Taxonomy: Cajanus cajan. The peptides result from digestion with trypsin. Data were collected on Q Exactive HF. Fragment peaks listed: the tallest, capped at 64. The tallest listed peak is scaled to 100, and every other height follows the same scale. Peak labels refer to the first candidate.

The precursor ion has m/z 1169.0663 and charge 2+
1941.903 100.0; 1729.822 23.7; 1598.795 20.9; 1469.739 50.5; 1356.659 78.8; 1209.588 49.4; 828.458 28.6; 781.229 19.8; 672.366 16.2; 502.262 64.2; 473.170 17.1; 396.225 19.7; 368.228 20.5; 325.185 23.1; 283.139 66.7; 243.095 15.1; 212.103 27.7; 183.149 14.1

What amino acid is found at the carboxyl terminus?
Arginine (R).

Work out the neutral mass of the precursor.
Subtract 1.00728 from the m/z and multiply the result by 2: 2336.118 Da.

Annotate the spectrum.
* 502.26 = y4
* 672.37 = y6 +GL
* 828.46 = y8 +GV
* 1209.59 = y11 +SMY
* 1356.66 = y12 +F
* 1469.74 = y13 +I
* 1598.80 = y14 +E
* 1729.82 = y15 +M
* 1941.90 = y17 +PD
* 325.19 = b3 +LPN
* 396.23 = b4 +A
* 183.15 = a2
* 368.23 = a4
* 212.10 = int PN
* 283.14 = int PNA
* 473.17 = int PDME

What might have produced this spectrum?
LPNAPDMEIFSMYGVGLPTER - near certain

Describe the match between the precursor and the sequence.
Calculated m/z 1169.0663 implies an error of 0.0 ppm.

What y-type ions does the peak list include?
y4, y6, y8, y11, y12, y13, y14, y15 and y17.